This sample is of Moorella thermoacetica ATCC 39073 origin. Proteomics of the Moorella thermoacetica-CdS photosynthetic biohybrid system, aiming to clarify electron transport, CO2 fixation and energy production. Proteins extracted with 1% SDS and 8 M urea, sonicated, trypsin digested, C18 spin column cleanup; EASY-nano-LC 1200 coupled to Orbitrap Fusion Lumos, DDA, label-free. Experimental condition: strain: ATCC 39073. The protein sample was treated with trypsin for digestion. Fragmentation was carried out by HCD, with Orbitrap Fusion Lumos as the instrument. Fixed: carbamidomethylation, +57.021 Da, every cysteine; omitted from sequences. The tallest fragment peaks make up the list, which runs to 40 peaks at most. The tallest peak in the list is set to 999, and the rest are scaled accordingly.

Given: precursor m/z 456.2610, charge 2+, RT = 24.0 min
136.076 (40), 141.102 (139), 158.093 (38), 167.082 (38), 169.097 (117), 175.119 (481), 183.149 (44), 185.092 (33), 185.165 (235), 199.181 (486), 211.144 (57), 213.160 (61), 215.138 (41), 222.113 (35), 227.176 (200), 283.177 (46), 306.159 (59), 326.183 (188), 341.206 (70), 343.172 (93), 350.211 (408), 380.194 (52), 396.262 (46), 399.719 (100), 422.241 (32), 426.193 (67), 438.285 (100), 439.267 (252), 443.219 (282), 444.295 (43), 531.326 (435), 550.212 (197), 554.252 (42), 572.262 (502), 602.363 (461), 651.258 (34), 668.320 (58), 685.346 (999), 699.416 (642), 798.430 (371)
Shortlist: {"ILIEHMR": 0.99}
Molecular formula: C40H70N12O10S | Calculated mass: 910.5059 Da | Precursor error: +1.7 ppm | Explained intensity: 49% | Bond coverage: 6 of 6 | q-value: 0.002 | Precursor neutral mass: 910.507 Da
Peak annotations: y1 = 175.119, y2 = 306.159, y3 = 443.219, y4 = 572.262, y5 = 685.346, y6 = 798.430, y6++ = 399.719, b2 = 227.176, y1-NH3 = 158.093, y3-NH3 = 426.193, y4-H2O = 554.252, y5-NH3 = 668.320, a2 = 199.181, IEH internal = 380.194